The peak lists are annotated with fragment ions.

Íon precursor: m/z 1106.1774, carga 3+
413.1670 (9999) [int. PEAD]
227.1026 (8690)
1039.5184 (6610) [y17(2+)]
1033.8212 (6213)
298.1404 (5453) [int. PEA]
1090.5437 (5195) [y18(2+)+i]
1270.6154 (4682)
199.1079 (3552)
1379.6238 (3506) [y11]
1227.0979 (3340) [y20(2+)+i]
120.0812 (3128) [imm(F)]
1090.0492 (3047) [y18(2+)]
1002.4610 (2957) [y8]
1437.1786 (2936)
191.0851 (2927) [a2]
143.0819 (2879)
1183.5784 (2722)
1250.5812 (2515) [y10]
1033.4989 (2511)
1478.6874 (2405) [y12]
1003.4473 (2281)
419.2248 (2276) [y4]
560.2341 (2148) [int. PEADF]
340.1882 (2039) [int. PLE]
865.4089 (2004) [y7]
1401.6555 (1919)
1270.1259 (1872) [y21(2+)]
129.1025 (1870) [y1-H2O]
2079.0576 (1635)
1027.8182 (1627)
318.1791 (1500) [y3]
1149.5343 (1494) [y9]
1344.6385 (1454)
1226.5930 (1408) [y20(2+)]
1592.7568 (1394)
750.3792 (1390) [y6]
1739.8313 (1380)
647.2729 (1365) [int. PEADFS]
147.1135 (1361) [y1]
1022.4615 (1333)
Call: SMPEADFSSWTPLEFLVETFHDW[Dioxidation]ITGNK
Certainty: 85%
Could also be: something else [15%]
Chemical formula: C152H214N34O48S
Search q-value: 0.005
Protein: Dihydropteridine reductase (Qdpr, Q8BVI4)
Location: 190-217
Protein's organism: Mus musculus
Neutral mass: 3315.510 Da
Order taken from the database: S1-F7, S9-W10, P12-L16, W23-I24, G26-N27

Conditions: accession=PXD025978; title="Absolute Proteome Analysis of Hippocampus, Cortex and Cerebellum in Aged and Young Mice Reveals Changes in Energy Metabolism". Taxonomy: Mus musculus. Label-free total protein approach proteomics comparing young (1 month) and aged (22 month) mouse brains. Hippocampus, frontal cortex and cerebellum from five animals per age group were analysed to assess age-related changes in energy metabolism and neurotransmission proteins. Experimental condition: strain: C57BL/10J; extract: SDS lysate, MED FASP LysC and trypsin digest. Digested with trypsin. Which instrument and fragmentation? Q Exactive HF and HCD.